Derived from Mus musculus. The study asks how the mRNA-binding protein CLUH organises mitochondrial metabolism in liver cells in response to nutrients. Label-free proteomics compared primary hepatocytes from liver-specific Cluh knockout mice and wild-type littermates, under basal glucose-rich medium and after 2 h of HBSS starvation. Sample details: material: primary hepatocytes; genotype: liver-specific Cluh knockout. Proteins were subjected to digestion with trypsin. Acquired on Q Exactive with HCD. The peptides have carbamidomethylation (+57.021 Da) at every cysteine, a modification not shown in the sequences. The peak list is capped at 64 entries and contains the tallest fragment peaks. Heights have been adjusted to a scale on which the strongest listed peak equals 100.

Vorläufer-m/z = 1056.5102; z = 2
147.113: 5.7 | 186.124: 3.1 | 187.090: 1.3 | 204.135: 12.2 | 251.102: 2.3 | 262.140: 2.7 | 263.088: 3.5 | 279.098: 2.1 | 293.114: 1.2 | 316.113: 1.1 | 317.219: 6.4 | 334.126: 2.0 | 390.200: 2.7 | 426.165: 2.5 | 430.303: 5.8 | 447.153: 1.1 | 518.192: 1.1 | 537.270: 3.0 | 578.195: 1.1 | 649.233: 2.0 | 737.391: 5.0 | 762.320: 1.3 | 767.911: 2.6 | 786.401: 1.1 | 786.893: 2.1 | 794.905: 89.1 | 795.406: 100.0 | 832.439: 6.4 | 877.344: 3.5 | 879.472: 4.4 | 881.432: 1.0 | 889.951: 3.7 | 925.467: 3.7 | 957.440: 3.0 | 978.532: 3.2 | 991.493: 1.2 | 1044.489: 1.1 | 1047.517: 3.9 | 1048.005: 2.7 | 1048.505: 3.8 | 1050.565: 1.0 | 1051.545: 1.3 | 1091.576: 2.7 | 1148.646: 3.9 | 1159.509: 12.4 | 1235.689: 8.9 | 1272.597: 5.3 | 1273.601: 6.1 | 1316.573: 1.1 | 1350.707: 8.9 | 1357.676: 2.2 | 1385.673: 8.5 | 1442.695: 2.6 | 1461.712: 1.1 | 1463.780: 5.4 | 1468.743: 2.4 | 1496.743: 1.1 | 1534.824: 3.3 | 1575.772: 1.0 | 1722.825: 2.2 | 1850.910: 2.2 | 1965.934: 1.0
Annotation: 147.11 = y(1), 262.14 = y(2), 263.09 = b(2), 316.11 = b(3)-H2O, 334.13 = b(3), 390.20 = y(3), 447.15 = MADE internal, 537.27 = y(4), 578.20 = b(5), 649.23 = b(6), 762.32 = b(7), 767.91 = y(14)++, 832.44 = y(15)++, 877.34 = b(8), 879.47 = y(7), 881.43 = y(16)-NH3++, 889.95 = y(16)++, 925.47 = y(17)++, 978.53 = y(8), 1047.52 = precursor-H2O++, 1048.01 = precursor-NH3++, 1048.51 = precursor-NH3++ isotope, 1148.65 = y(10), 1235.69 = y(11), 1350.71 = y(12), 1463.78 = y(13), 1534.82 = y(14), 1575.77 = b(15), 1722.83 = b(16), 1965.93 = b(18)
Potential peptides:
* MMADEALDSGLVSRVFQDK	99%
Chemical formula: C89H146N24O31S2; Calculated monoisotopic mass: 2111.0027 Da; Cleavages seen: 14 of 18; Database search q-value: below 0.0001; Protein match: Delta(3,5)-Delta(2,4)-dienoyl-CoA isomerase, mitochondrial (Ech1, O35459); Residues: 231-249; Species: Mus musculus; Neutral mass: 2111.006 Da; Stretches of unproven order: G10-L11, S13-V15